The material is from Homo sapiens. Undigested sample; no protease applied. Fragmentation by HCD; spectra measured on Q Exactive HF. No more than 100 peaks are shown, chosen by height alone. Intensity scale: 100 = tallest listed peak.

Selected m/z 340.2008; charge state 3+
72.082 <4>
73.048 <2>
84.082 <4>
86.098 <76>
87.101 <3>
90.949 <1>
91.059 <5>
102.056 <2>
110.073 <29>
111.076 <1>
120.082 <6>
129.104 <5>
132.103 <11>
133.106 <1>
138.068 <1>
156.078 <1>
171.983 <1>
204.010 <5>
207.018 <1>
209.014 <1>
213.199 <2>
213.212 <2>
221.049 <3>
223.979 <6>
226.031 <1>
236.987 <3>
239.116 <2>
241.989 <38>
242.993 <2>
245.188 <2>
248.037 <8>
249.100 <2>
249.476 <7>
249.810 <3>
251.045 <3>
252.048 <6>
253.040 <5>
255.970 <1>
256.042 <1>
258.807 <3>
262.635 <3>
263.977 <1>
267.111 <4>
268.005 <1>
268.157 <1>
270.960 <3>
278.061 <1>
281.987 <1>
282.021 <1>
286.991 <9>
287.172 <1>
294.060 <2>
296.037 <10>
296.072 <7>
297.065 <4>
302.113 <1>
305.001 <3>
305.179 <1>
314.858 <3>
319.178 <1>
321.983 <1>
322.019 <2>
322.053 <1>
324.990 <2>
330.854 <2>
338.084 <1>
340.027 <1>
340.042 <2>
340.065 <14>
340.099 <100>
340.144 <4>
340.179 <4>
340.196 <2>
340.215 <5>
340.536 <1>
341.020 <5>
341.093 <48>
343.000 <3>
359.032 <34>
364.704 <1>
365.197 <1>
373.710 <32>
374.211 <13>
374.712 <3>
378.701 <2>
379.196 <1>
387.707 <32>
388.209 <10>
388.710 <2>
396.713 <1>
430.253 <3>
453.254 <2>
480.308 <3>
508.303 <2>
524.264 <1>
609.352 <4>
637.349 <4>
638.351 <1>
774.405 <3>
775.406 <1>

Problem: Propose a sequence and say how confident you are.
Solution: HETRIHIL (95%)

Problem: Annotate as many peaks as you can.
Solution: 86.098 imm. L/I; 87.101 imm. L/I+i; 102.056 imm. E; 110.073 imm. H; 111.076 imm. H+i; 132.103 y1; 133.106 y1+i; 239.116 a2; 245.188 y2; 249.100 b2-H2O; 262.635 b4(2+); 267.111 b2; 319.178 b5(2+); 340.196 prec(3+); 340.536 prec(3+)+i; 378.701 b6-H2O(2+); 379.196 b6-NH3(2+); 387.707 b6(2+); 388.209 b6(2+)+i; 388.710 b6(2+)+2i; 508.303 int. TRIH; 524.264 b4; 609.352 a5; 637.349 b5; 638.351 b5+i; 774.405 b6; 775.406 b6+i